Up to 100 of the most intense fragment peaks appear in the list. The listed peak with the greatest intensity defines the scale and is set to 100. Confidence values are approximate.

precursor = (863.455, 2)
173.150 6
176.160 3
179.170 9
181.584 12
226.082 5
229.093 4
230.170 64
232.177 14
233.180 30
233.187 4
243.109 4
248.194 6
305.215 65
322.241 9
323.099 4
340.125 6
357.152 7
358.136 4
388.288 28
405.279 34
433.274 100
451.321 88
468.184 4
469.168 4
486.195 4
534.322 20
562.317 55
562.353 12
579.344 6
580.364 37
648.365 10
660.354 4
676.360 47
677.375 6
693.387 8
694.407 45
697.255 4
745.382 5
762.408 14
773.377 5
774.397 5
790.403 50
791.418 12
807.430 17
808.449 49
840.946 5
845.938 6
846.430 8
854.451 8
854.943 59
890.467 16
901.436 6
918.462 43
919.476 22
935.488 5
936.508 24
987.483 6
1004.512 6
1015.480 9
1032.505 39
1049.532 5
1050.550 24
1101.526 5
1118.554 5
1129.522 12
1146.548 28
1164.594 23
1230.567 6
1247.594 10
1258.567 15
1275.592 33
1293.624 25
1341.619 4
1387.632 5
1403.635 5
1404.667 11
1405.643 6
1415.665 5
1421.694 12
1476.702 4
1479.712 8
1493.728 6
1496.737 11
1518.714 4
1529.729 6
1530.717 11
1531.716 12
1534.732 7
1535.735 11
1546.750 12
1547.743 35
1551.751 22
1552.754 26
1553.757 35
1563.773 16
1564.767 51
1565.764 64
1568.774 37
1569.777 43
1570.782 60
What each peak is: 433.274: b1, 451.321: y1, 305.215: cleaved tag, 854.943: prec-17^2+, 562.317: b2, 790.403: b4, 808.449: y4, 676.360: b3, 694.407: y3, 918.462: b5, 1032.505: b6, 580.364: y2, 405.279: a1, 1275.592: b8, 1146.548: b7, 1050.550: y6, 936.508: y5, 1164.594: y7, 919.476: y5-17, 534.322: a2, 890.467: a5, 1258.567: b8-17, 762.408: a4, 791.418: y4-17, 1129.522: b7-17, 562.353: y2-18, 648.365: a3, 1247.594: a8, 1015.480: b6-17, 854.451: prec-18^2+, 357.152: NNQ internal, 677.375: y3-17, 901.436: b5-17, 340.125: ENN-18 internal, 1004.512: a6, 1118.554: a7, 773.377: b4-17, 358.136: ENN internal, 486.195: ENNQ internal, 229.093: NN internal, 243.109: NQ internal
What it could be:
1. [+304.2071]-QENNQNNEK[+304.2071]	very high
Formula: C58[13C]14H118N18[15N]4O26
Intensity explained: 55%
Backbone bonds with an ion: 8 of 8
Protein: Merozoite TRAP-like protein (PF3D7_1028700, Q8IJB7)
Protein positions: 380-388
Precursor neutral mass: 1724.895 Da
Stretches of unproven order: none

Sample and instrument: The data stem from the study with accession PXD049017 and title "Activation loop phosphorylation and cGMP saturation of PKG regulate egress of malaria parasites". The sample was sourced from Plasmodium falciparum 3D7. Recorded for this sample: strain: 3D7; material: schizonts; treatment: compound 2 for 2 h then washout for 15 min; extract: phosphopeptides (SMOAC TiO2 and Fe-NTA), high pH reversed-phase fraction; tmt mix: PKG-GFP control, pkg T695A and pkg T695E lines (rapamycin treated), 3 biological x 2 technical replicates; fraction: 4. Digestion was done with trypsin. How were the spectra acquired? On Orbitrap Eclipse, using HCD.